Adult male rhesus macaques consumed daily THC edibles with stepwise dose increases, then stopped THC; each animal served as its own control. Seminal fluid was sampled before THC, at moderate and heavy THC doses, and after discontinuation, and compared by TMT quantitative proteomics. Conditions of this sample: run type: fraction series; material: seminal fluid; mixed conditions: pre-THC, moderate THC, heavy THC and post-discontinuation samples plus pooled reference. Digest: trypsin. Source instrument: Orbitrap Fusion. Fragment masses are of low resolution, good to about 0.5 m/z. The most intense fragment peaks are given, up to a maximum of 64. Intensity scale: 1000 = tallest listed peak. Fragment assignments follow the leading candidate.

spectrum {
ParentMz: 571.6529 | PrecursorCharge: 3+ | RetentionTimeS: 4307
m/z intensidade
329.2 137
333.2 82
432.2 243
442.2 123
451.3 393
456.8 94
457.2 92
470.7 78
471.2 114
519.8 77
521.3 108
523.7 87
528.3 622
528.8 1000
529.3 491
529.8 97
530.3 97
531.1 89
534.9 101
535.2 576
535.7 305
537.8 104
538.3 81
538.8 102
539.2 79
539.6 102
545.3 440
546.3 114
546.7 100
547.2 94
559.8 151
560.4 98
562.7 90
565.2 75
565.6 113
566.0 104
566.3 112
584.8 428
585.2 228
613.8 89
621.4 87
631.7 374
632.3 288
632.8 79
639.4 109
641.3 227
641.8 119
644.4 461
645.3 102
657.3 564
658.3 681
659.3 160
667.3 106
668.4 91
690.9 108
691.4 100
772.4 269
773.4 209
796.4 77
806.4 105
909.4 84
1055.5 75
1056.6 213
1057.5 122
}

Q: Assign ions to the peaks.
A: 451.3 (y1 +K[+304.2071]) | 668.4 (y3 +C[+57.0215]G) | 909.4 (y5 +QL) | 1056.6 (y6 +F) | 528.8 (y6(2+)) | 442.2 (b1 +[+304.2071]-H) | 657.3 (b4 +SGA) | 329.2 (b4(2+)) | 631.7 (b9(2+)) | 519.8 (y6-H2O(2+)) | 639.4 (b4-H2O) | 566.0 (prec-H2O(3+)) | 1057.5 (y6 iso1)

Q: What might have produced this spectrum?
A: [+304.2071]-HSGAFQLC[+57.0215]GK[+304.2071] 0.90